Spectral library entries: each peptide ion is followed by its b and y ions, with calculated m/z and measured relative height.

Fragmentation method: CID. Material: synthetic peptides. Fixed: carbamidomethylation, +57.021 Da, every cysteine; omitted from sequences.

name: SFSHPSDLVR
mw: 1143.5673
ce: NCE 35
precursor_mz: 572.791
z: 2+
Mz: [175.119, 235.108, 274.187, 278.629, 295.169, 322.140, 322.145, 343.695, 379.659, 387.271, 412.225, 436.201, 455.741, 459.199, 485.735, 502.298, 529.275, 556.251, 589.330, 643.283, 686.383, 758.310, 823.442, 871.394, 910.474, 970.463, 1057.542]
intensity: [1.5, 2.6, 0.9, 0.1, 0.1, 0.6, 0.6, 1.7, 0.2, 10.9, 12.3, 0.1, 18.7, 16.1, 0.5, 1.4, 4.6, 2.0, 3.5, 0.5, 100.0, 8.1, 6.2, 1.0, 7.8, 3.2, 0.1]
label: ["y(1)", "b(2)", "y(2)", "b(5)²⁺", "y(5)²⁺", "b(3)", "b(6)²⁺", "y(6)²⁺", "b(7)²⁺", "y(3)", "y(7)²⁺", "b(8)²⁺", "y(8)²⁺", "b(4)", "b(9)²⁺", "y(4)", "y(9)²⁺", "b(5)", "y(5)", "b(6)", "y(6)", "b(7)", "y(7)", "b(8)", "y(8)", "b(9)", "y(9)"]

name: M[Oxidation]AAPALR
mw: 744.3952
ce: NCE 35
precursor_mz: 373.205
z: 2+
Mz: [175.119, 219.080, 228.650, 264.169, 288.203, 290.117, 299.687, 359.240, 387.170, 456.293, 458.207, 527.330, 571.291, 598.367]
intensity: [2.6, 47.6, 6.6, 4.1, 1.0, 39.6, 0.1, 1.6, 0.2, 100.0, 1.8, 38.9, 1.7, 5.3]
label: ["y(1)", "b(2)", "y(4)²⁺", "y(5)²⁺", "y(2)", "b(3)", "y(6)²⁺", "y(3)", "b(4)", "y(4)", "b(5)", "y(5)", "b(6)", "y(6)"]

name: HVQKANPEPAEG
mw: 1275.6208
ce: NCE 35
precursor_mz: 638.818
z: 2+
Mz: [205.082, 237.135, 276.119, 339.688, 365.193, 373.172, 388.214, 452.735, 456.725, 493.288, 501.262, 502.214, 520.754, 536.780, 564.325, 570.288, 599.267, 601.302, 678.368, 713.310, 775.421, 784.347, 904.464, 912.442, 1001.516, 1040.501, 1072.553, 1139.569]
intensity: [2.0, 17.8, 2.2, 0.1, 2.5, 55.7, 0.9, 6.5, 0.2, 4.2, 7.6, 1.7, 0.4, 32.1, 4.6, 3.2, 24.5, 90.9, 33.2, 7.7, 3.0, 1.9, 100.0, 9.6, 0.3, 43.8, 1.4, 10.2]
label: ["y(2)", "b(2)", "y(3)", "b(6)²⁺", "b(3)", "y(4)", "b(7)²⁺", "b(8)²⁺", "y(9)²⁺", "b(4)", "b(9)²⁺", "y(5)", "y(10)²⁺", "b(10)²⁺", "b(5)", "y(11)²⁺", "y(6)", "b(11)²⁺", "b(6)", "y(7)", "b(7)", "y(8)", "b(8)", "y(9)", "b(9)", "y(10)", "b(10)", "y(11)"]

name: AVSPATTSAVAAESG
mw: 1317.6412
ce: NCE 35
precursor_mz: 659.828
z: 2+
Mz: [258.145, 292.114, 355.198, 363.151, 426.235, 434.188, 527.282, 533.257, 604.294, 628.330, 691.326, 715.362, 786.399, 792.373, 885.468, 893.421, 956.505, 964.458, 1027.542, 1061.511, 1148.543, 1156.584]
intensity: [4.2, 6.7, 3.8, 8.3, 6.4, 30.1, 100.0, 13.1, 10.4, 50.8, 10.9, 5.4, 11.4, 10.7, 52.4, 6.9, 25.2, 0.4, 26.7, 10.2, 1.4, 15.5]
label: ["b(3)", "y(3)", "b(4)", "y(4)", "b(5)", "y(5)", "b(6)", "y(6)", "y(7)", "b(7)", "y(8)", "b(8)", "b(9)", "y(9)", "b(10)", "y(10)", "b(11)", "y(11)", "b(12)", "y(12)", "y(13)", "b(13)"]

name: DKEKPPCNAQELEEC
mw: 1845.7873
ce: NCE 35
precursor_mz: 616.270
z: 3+
Mz: [179.048, 187.090, 244.129, 251.137, 299.663, 308.091, 348.190, 373.172, 428.205, 437.134, 485.227, 501.267, 520.745, 550.218, 584.774, 598.320, 649.296, 679.260, 705.838, 737.819, 770.359, 807.319, 834.880, 855.403, 866.387, 878.356, 969.446, 992.399, 1040.483, 1152.430, 1168.542, 1297.584, 1346.535]
intensity: [3.3, 0.1, 0.6, 0.1, 0.1, 6.3, 0.1, 0.4, 0.9, 2.5, 0.5, 1.8, 0.9, 2.2, 5.3, 1.5, 7.6, 1.7, 26.1, 0.4, 40.8, 0.6, 100.0, 0.1, 0.1, 0.2, 0.1, 0.2, 0.4, 0.1, 0.4, 0.1, 0.1]
label: ["y(1)", "b(3)²⁺", "b(2)", "b(4)²⁺", "b(5)²⁺", "y(2)", "b(6)²⁺", "b(3)", "b(7)²⁺", "y(3)", "b(8)²⁺", "b(4)", "b(9)²⁺", "y(4)", "b(10)²⁺", "b(5)", "b(11)²⁺", "y(5)", "b(12)²⁺", "y(12)²⁺", "b(13)²⁺", "y(6)", "b(14)²⁺", "b(7)", "y(14)²⁺", "y(7)", "b(8)", "y(8)", "b(9)", "y(9)", "b(10)", "b(11)", "y(11)"]

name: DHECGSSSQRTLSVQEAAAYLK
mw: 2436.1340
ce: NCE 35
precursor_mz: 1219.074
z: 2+
Mz: [382.136, 423.260, 494.297, 542.166, 565.334, 596.832, 599.188, 623.249, 636.372, 647.356, 679.791, 686.220, 723.307, 725.407, 765.414, 772.842, 773.252, 789.436, 836.871, 860.284, 876.468, 893.473, 901.392, 919.984, 936.911, 948.495, 972.429, 988.343, 992.541, 1007.948, 1028.510, 1079.573, 1089.479, 1093.031, 1144.444, 1146.021, 1161.561, 1192.657, 1245.491, 1293.705, 1358.575, 1445.607, 1449.806, 1544.676, 1577.865, 1664.897, 1672.734, 1751.929, 1801.777, 1838.961, 1872.814, 1895.982, 1943.851]
intensity: [1.0, 3.1, 4.8, 1.2, 3.9, 0.1, 0.9, 0.4, 6.2, 0.2, 0.9, 1.0, 0.9, 0.3, 2.7, 1.2, 0.6, 0.1, 4.4, 0.5, 3.2, 5.3, 6.2, 1.2, 16.6, 0.8, 27.9, 1.2, 2.9, 34.9, 10.4, 6.7, 45.6, 10.4, 4.2, 39.1, 100.0, 3.2, 1.3, 2.5, 8.0, 1.9, 2.1, 12.2, 1.0, 1.7, 3.9, 1.9, 5.9, 0.7, 4.2, 1.5, 5.8]
label: ["b(3)", "y(3)", "y(4)", "b(4)", "y(5)", "y(11)²⁺", "b(5)", "b(11)²⁺", "y(6)", "y(12)²⁺", "b(12)²⁺", "b(6)", "b(13)²⁺", "y(13)²⁺", "y(7)", "b(14)²⁺", "b(7)", "y(14)²⁺", "b(15)²⁺", "b(8)", "y(16)²⁺", "y(8)", "b(16)²⁺", "y(17)²⁺", "b(17)²⁺", "y(18)²⁺", "b(18)²⁺", "b(9)", "y(9)", "b(19)²⁺", "y(19)²⁺", "y(10)", "b(20)²⁺", "y(20)²⁺", "b(10)", "b(21)²⁺", "y(21)²⁺", "y(11)", "b(11)", "y(12)", "b(12)", "b(13)", "y(13)", "b(14)", "y(14)", "y(15)", "b(15)", "y(16)", "b(16)", "y(17)", "b(17)", "y(18)", "b(18)"]

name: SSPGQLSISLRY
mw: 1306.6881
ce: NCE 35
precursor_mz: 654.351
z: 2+
Mz: [272.124, 329.146, 338.182, 426.253, 451.266, 457.204, 490.282, 538.298, 563.814, 567.319, 570.288, 651.382, 657.320, 738.414, 770.404, 851.499, 857.436, 970.520, 979.557, 1036.579, 1126.621, 1133.631]
intensity: [0.1, 0.6, 2.4, 0.2, 2.6, 1.1, 0.9, 7.3, 17.7, 100.0, 2.4, 0.1, 0.1, 6.5, 2.0, 4.6, 0.6, 2.2, 0.9, 0.9, 1.8, 1.6]
label: ["b(3)", "b(4)", "y(2)", "y(7)²⁺", "y(3)", "b(5)", "y(8)²⁺", "y(4)", "b(11)²⁺", "y(10)²⁺", "b(6)", "y(5)", "b(7)", "y(6)", "b(8)", "y(7)", "b(9)", "b(10)", "y(8)", "y(9)", "b(11)", "y(10)"]

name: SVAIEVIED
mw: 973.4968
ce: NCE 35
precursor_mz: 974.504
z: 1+
Mz: [371.229, 376.171, 475.240, 500.271, 599.340, 604.282, 712.424, 717.367, 788.404, 841.467, 887.472]
intensity: [4.5, 2.8, 6.7, 21.9, 94.7, 16.2, 83.1, 11.5, 12.1, 100.0, 0.2]
label: ["b(4)", "y(3)", "y(4)", "b(5)", "b(6)", "y(5)", "b(7)", "y(6)", "y(7)", "b(8)", "y(8)"]

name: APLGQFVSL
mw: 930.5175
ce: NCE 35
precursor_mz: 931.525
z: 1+
Mz: [282.181, 318.202, 339.203, 465.271, 467.261, 593.329, 614.330, 650.351, 713.398, 763.435, 800.430, 860.488]
intensity: [1.1, 0.6, 1.1, 1.6, 17.9, 1.9, 44.0, 5.5, 100.0, 4.2, 32.5, 9.2]
label: ["b(3)", "y(3)", "b(4)", "y(4)", "b(5)", "y(5)", "b(6)", "y(6)", "b(7)", "y(7)", "b(8)", "y(8)"]

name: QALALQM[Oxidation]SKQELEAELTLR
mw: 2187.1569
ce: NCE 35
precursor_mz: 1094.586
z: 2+
Mz: [384.224, 389.251, 497.308, 502.335, 537.295, 601.325, 625.367, 631.377, 665.372, 679.361, 702.414, 772.402, 779.401, 782.406, 831.457, 846.435, 859.434, 900.464, 902.977, 938.496, 944.541, 950.988, 987.529, 995.038, 1007.530, 1030.556, 1073.584, 1115.588, 1201.642, 1244.630, 1329.737, 1357.714, 1416.769, 1486.757, 1557.794, 1563.805, 1686.837, 1691.863, 1799.921, 1804.947, 1875.984, 1900.969]
intensity: [5.3, 11.9, 2.6, 47.8, 5.3, 0.8, 2.3, 28.0, 11.5, 5.9, 83.8, 4.9, 3.4, 4.1, 52.6, 7.6, 12.8, 9.2, 24.0, 60.3, 42.0, 19.8, 20.7, 35.9, 11.5, 91.1, 62.0, 5.6, 100.0, 14.2, 23.3, 5.9, 53.0, 18.9, 14.3, 27.9, 22.2, 18.0, 6.5, 10.0, 4.0, 1.1]
label: ["b(4)", "y(3)", "b(5)", "y(4)", "y(9)²⁺", "y(10)²⁺", "b(6)", "y(5)", "y(11)²⁺", "b(12)²⁺", "y(6)", "b(7)", "b(14)²⁺", "y(13)²⁺", "y(7)", "y(14)²⁺", "b(8)", "b(16)²⁺", "y(15)²⁺", "y(16)²⁺", "y(8)", "b(17)²⁺", "b(9)", "y(17)²⁺", "b(18)²⁺", "y(18)²⁺", "y(9)", "b(10)", "y(10)", "b(11)", "y(11)", "b(12)", "y(12)", "b(13)", "b(14)", "y(13)", "b(15)", "y(14)", "b(16)", "y(15)", "y(16)", "b(17)"]

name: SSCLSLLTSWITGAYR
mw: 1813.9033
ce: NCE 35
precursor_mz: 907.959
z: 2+
Mz: [335.102, 338.182, 409.219, 448.186, 466.241, 477.246, 535.218, 567.289, 584.311, 648.302, 680.373, 684.370, 761.386, 820.927, 862.434, 864.443, 866.452, 949.466, 953.484, 1054.532, 1135.545, 1167.616, 1248.629, 1280.700, 1349.677, 1367.732, 1406.698, 1477.736, 1480.816, 1640.799, 1640.846]
intensity: [3.0, 13.1, 6.4, 3.7, 34.3, 0.4, 4.3, 54.1, 1.0, 10.5, 42.2, 1.6, 22.7, 4.1, 18.5, 7.0, 53.2, 11.1, 67.4, 100.0, 9.0, 59.1, 23.0, 21.6, 17.6, 23.0, 3.3, 10.0, 6.9, 5.0, 5.0]
label: ["b(3)", "y(2)", "y(3)", "b(4)", "y(4)", "y(8)²⁺", "b(5)", "y(5)", "y(10)²⁺", "b(6)", "y(6)", "y(12)²⁺", "b(7)", "y(14)²⁺", "b(8)", "y(15)²⁺", "y(7)", "b(9)", "y(8)", "y(9)", "b(10)", "y(10)", "b(11)", "y(11)", "b(12)", "y(12)", "b(13)", "b(14)", "y(13)", "b(15)", "y(14)"]